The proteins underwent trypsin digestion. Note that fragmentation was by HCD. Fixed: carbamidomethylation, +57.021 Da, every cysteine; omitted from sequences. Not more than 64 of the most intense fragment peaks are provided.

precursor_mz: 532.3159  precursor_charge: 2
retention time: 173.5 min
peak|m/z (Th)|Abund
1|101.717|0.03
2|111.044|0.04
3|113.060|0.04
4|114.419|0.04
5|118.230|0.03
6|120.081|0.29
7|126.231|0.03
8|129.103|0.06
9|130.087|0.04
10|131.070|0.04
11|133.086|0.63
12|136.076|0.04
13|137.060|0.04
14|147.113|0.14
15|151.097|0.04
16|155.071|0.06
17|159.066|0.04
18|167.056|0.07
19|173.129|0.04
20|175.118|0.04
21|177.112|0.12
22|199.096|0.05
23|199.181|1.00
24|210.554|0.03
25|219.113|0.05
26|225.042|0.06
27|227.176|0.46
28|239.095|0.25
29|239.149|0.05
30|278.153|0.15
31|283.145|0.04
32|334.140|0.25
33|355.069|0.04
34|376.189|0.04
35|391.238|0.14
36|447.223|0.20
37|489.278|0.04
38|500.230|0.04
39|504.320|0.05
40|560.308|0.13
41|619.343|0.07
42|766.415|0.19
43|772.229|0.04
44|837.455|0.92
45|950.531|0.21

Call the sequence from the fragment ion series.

Neutral precursor mass: 1062.617 Da, from m/z 532.3159 at charge 2+.

Series: y; read from: C-terminus; start: water plus a proton (19.018):
y1 147.113: +128.095 = K
y2 278.153: +131.040 = M
y3 391.238: +113.085 = L/I
y4 504.320: +113.082 = L/I
y5 619.343: +115.023 = D
y6 766.415: +147.072 = F
y7 837.455: +71.040 = A
y8 950.531: +113.076 = L/I
How far from the last y ion to MH+? 113.09 = L/I

b ladder, read from the N-terminal end, beginning with a proton (1.007):
b2 227.176: +226.169 = a mass that would fit L/I + L/I
b? 560.308: +333.132 = a gap that could be F + W, or M(+15.99) + W

With a calculated mass of 1062.615 Da, ILAFDLLMK is the matched peptide. These steps cannot tell L from I.

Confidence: near certain
Peak identities: 120.081 = immonium F, 129.103 = y1-H2O, 130.087 = y1-NH3, 147.113 = y1, 199.181 = a2, 219.113 = internal AF, 227.176 = b2, 278.153 = y2, 334.140 = internal AFD, 376.189 = internal FDL, 391.238 = y3, 447.223 = internal LAFD, 504.320 = y4, 560.308 = b5, 619.343 = y5, 766.415 = y6, 837.455 = y7, 950.531 = y8